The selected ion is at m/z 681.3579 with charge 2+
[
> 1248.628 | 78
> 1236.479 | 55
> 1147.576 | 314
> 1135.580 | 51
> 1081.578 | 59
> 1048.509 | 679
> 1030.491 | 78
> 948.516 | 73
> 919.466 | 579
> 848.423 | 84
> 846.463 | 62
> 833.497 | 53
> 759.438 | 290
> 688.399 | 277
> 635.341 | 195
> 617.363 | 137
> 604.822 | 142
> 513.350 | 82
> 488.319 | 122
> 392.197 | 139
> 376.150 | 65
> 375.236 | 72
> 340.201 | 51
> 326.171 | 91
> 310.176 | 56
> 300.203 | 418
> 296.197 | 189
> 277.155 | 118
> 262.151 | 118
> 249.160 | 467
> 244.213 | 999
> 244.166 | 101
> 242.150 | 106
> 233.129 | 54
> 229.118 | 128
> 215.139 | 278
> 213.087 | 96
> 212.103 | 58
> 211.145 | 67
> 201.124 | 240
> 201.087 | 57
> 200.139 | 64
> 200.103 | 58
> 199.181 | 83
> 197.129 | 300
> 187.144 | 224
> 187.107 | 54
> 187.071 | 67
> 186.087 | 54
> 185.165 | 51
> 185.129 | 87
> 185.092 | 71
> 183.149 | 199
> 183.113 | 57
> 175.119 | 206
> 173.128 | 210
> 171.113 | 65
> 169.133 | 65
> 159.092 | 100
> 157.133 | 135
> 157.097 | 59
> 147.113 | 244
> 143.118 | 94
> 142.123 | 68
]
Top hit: LTVEC[+57.0215]AAELISR
Confidence: 99%
Mods: carbamidomethylation on C5; Monoisotopic mass: 1360.7021 Da; Precursor mass error: -0.6 ppm; Protein match: Serine/threonine-protein phosphatase (EHI_136190, C4M299); Taxon: Entamoeba histolytica; Neutral mass: 1360.701 Da
Interpreted peaks:
ion	m/z
y1	175.119
a2	187.144
b2-H2O	197.129
b2	215.139
y2	262.151
b3-H2O	296.197
y3	375.236
y4	488.319
y5	617.363
y6	688.399
y7	759.438
y8	919.466
y9-H2O	1030.491
y9	1048.509
y10	1147.576
y11	1248.628

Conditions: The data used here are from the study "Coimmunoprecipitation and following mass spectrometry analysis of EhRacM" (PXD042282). Sample origin: Entamoeba histolytica HM-1:IMSS. Sample details: strain: HM-1:IMSS; material: trophozoites; genotype: empty vector (pEhEx-HA mock); treatment: DSP crosslinking; medium: BIS medium; extract: anti-HA co-immunoprecipitation eluate. Digestion was done with trypsin. Source instrument: Orbitrap Fusion Lumos.